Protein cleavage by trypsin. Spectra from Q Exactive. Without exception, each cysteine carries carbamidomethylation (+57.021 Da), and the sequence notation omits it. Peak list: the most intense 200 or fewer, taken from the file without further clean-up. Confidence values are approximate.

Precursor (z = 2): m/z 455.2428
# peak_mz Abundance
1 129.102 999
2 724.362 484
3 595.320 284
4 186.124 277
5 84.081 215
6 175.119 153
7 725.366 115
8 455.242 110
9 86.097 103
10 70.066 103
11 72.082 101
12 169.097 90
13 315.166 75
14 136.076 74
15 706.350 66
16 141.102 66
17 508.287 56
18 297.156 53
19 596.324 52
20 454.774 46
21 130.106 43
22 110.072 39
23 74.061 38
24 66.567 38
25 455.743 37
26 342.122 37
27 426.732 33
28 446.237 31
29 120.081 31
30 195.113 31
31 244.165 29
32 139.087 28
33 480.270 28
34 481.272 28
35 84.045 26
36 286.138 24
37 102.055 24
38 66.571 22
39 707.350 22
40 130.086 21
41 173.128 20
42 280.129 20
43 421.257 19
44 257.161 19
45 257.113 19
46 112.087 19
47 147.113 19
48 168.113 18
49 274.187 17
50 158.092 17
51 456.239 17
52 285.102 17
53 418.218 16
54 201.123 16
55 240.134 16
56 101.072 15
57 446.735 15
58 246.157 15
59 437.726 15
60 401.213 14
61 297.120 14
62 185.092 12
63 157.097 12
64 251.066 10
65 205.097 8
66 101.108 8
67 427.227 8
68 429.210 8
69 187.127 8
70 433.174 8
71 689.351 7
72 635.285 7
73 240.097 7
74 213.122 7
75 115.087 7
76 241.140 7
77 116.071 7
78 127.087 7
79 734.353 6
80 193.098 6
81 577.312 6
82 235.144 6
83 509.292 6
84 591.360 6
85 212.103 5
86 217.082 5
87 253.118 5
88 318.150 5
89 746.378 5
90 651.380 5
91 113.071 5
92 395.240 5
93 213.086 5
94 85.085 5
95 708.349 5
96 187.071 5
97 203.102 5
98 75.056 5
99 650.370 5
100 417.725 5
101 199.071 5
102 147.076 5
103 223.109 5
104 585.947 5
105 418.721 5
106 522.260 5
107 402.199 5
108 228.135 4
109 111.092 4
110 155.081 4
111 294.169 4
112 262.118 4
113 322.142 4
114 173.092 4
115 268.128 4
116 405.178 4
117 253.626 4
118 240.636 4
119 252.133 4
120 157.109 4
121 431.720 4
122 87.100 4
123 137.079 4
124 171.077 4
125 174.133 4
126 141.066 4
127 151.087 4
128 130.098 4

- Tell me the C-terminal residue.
  Arginine, written R.

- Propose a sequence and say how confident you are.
  GKESSFVR
Posterior probability: 99%

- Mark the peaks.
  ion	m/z
immonium V	72.082
immonium E-H2O	84.045
immonium K-NH3	84.081
immonium K-NH3 M+1	85.085
immonium K	101.108
immonium E	102.055
immonium R-NH3	112.087
immonium F	120.081
y1-H2O	157.109
y1-NH3	158.092
b2-H2O	168.113
b2-NH3	169.097
y1	175.119
b2	186.124
b2 M+1	187.127
internal ES-H2O	199.071
internal ES	217.082
y2-NH3	257.161
y2	274.187
b3-H2O	297.156
b3	315.166
internal SSF	322.142
b4	402.199
y7-H2O++	417.725
y7-NH3++	418.218
y7-NH3++ M+1	418.721
y3	421.257
y7++	426.732
p-H2O++	446.237
p-H2O++ M+1	446.735
p++	455.242
p++ M+1	455.743
y4	508.287
y4 M+1	509.292
y5-H2O	577.312
y5	595.320
y5 M+1	596.324
y6-H2O	706.350
y6-H2O M+1	707.350
y6-H2O M+2	708.349
y6	724.362
y6 M+1	725.366

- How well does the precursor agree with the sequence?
  The error is -0.6 ppm, given a calculated m/z of 455.2431.